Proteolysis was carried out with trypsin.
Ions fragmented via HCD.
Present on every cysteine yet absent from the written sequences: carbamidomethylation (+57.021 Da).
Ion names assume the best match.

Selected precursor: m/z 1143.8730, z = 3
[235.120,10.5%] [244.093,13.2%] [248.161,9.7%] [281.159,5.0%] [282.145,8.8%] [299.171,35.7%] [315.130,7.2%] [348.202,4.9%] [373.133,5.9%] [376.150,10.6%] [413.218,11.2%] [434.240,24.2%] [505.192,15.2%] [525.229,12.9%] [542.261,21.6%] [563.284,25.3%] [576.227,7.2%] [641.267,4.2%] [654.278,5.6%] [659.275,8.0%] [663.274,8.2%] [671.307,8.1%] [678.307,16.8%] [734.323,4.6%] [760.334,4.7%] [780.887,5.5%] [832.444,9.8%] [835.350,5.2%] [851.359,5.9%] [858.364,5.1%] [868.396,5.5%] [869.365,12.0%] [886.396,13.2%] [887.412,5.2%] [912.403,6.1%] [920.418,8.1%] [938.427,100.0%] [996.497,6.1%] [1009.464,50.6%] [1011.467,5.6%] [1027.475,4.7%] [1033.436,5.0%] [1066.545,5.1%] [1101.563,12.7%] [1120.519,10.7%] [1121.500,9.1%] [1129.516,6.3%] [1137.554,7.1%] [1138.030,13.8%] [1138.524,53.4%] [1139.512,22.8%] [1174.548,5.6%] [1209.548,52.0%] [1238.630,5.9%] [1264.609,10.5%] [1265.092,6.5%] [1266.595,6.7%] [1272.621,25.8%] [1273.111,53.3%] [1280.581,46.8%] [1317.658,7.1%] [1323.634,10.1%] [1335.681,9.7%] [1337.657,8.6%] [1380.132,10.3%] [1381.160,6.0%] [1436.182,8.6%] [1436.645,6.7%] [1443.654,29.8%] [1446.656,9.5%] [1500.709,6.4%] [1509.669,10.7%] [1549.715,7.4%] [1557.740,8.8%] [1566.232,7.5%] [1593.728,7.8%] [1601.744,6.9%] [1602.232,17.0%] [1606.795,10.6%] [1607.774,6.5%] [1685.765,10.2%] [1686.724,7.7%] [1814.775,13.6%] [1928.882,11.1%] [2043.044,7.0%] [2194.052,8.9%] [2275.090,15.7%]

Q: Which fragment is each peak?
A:
m/z 248.161: y(2)
m/z 434.240: y(3)
m/z 563.284: y(4)
m/z 282.145: y(4) 2+
m/z 678.307: y(5)
m/z 938.427: y(7)
m/z 1009.464: y(8)
m/z 1138.524: y(9)
m/z 1209.548: y(10)
m/z 1280.581: y(11)
m/z 1443.654: y(12)
m/z 1685.765: y(14)
m/z 1814.775: y(15)
m/z 2275.090: y(19)
m/z 1138.030: y(19) 2+
m/z 1272.621: y(22) 2+
m/z 1380.132: y(24) 2+
m/z 1566.232: y(27) 2+
m/z 1601.744: y(28) 2+
m/z 299.171: b(3)
m/z 413.218: b(4)
m/z 542.261: b(5)
m/z 671.307: b(6)
m/z 886.396: b(8)
m/z 920.418: y(7)-H2O
m/z 1121.500: y(9)-NH3
m/z 1129.516: y(19)-NH3 2+
m/z 1436.182: y(25)-NH3 2+
m/z 1500.709: y(26)-NH3 2+
m/z 281.159: b(3)-H2O
m/z 525.229: b(5)-NH3
m/z 654.278: b(6)-NH3
m/z 868.396: b(8)-H2O
m/z 869.365: b(8)-NH3
m/z 1137.554: b(21)-H2O 2+
m/z 235.120: internal PH
m/z 244.093: internal NE
m/z 315.130: internal ANE
m/z 348.202: internal PHL
m/z 376.150: internal PYD
m/z 505.192: internal PYDE

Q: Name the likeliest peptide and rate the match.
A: NLANEENTPTAPHLIENQYAAEAPYDEWTK, near certain, 99%

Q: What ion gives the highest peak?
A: The annotation at m/z 938.427 is y(7), which stands for the last 7 residues (PYDEWTK), charge 1+.

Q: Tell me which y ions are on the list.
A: y2, y3, y4, y5, y7, y8, y9, y10, y11, y12, y14, y15, y19, y22, y24, y27 and y28.

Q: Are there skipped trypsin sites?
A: There are none.